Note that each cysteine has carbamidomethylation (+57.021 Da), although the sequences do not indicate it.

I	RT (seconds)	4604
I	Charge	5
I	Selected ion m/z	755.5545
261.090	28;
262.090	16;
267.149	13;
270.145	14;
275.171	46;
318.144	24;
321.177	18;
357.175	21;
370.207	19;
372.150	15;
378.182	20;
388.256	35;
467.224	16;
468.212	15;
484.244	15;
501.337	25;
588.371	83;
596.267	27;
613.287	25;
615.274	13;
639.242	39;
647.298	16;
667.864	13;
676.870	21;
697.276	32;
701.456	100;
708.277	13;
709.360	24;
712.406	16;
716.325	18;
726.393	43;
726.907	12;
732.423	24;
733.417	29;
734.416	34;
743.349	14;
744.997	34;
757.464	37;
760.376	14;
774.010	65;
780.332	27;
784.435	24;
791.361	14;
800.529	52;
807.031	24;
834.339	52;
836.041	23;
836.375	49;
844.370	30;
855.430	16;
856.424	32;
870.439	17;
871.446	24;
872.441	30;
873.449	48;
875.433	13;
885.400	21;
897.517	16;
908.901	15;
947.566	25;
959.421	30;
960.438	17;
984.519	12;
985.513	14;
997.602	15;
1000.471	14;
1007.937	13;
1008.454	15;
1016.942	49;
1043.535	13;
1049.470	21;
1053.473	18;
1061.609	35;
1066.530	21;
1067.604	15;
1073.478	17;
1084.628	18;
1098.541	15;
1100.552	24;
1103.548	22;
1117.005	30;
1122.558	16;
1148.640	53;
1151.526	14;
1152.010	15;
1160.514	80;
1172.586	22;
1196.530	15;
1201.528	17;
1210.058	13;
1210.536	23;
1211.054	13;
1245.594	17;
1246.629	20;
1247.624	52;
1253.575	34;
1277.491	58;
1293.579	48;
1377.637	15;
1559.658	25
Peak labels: 321.177 = y3; 357.175 = internal-NEL; 370.207 = b4; 372.150 = internal-QNE; 467.224 = b5-NH3; 484.244 = b5; 596.267 = b6-NH3; 613.287 = b6; 639.242 = y11^2; 697.276 = y6; 709.360 = b7-NH3; 744.997 = y20^3; 774.010 = y21^3; 780.332 = y14^2; 807.031 = y22^3; 834.339 = y7; 836.041 = y23^3; 836.375 = y23^3+i; 844.370 = y15^2; 855.430 = b8-H2O; 856.424 = b8-NH3; 873.449 = b8; 908.901 = y16^2; 959.421 = y17^2; 1007.937 = y18-H2O^2; 1016.942 = y18^2; 1073.478 = y19^2; 1103.548 = b10-H2O; 1117.005 = y20^2; 1151.526 = y21-H2O^2; 1152.010 = y21-NH3^2; 1160.514 = y21^2; 1201.528 = y22-NH3^2; 1210.058 = y22^2; 1253.575 = y23^2; 1277.491 = y11; 1377.637 = y25^2; 1559.658 = y14
Likeliest peptide: AGLQNELFFTFSVSSLDTEKGPKPCADHSCESSK
Confidence in the match: secure, 99%
PTMs: only the fixed ones | Precursor error: +0.3 ppm | Cleavages seen: 19 of 33 | From protein: Zona pellucida binding protein (ZPBP, A0AC11BD33) | Residues: 223-256 | Protein's organism: Ovis aries | Measured neutral mass: 3772.736 Da | Order taken from the database: A1-Q4, L7-F8, T10-F11, G21-K23, P24-D27, S29-E31, S32-K34

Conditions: Material from Ovis aries was analysed. Label-free shotgun proteomics of sperm from tropically adapted hair rams classified as high or low semen freezability based on the loss of post-thaw motility. Each ram contributed two pooled sperm samples, from odd- and even-numbered collection days, each run in technical duplicate. The aim was to find proteins linked to sperm cryotolerance. Protease: trypsin. For these measurements the instrument was Q Exactive Plus.